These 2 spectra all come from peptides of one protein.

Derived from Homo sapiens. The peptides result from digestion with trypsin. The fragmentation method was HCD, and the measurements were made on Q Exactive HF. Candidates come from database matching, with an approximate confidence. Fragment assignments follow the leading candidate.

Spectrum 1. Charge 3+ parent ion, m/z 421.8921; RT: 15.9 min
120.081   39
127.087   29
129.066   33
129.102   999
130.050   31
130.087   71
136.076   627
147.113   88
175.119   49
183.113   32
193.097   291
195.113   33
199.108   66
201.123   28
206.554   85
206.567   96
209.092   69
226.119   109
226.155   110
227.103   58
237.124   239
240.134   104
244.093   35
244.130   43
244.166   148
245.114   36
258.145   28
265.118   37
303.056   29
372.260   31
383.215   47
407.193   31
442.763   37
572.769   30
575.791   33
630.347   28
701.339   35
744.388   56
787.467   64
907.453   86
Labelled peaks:
147.113	y1
244.166	y2
372.260	y3
630.347	y5
744.388	y6
907.453	y7
575.791	y9++
129.102	y1-H2O
130.087	y1-NH3
226.155	y2-H2O
201.123	a2
407.193	int(DKY)
136.076	imm. Y
Leading candidate: LDKYNEEKPK
Match confidence: 99%
Also possible: none

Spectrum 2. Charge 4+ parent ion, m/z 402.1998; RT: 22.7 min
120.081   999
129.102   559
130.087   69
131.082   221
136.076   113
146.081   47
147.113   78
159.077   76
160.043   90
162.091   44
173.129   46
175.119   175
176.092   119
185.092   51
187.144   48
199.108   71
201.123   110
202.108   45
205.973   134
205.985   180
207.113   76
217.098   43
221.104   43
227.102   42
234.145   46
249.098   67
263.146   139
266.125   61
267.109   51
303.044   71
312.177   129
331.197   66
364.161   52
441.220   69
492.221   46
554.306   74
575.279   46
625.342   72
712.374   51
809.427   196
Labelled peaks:
175.119	y1
312.177	y2
441.220	y3
554.306	y4
625.342	y5
712.374	y6
809.427	y7
217.098	b2-H2O
207.113	a2
364.161	int(PEH)
492.221	int(PEHQ)
120.081	imm. F
Leading candidate: FSAPEHQPSALEHR
Match confidence: 99%
Also possible: none

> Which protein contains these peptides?
Catalase (CAT, P00432, Bos taurus).

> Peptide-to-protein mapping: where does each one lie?
FSAPEHQPSALEHR (409-422), LDKYNEEKPK (497-506).

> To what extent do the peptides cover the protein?
Of 527 residues, they cover 24 (5%).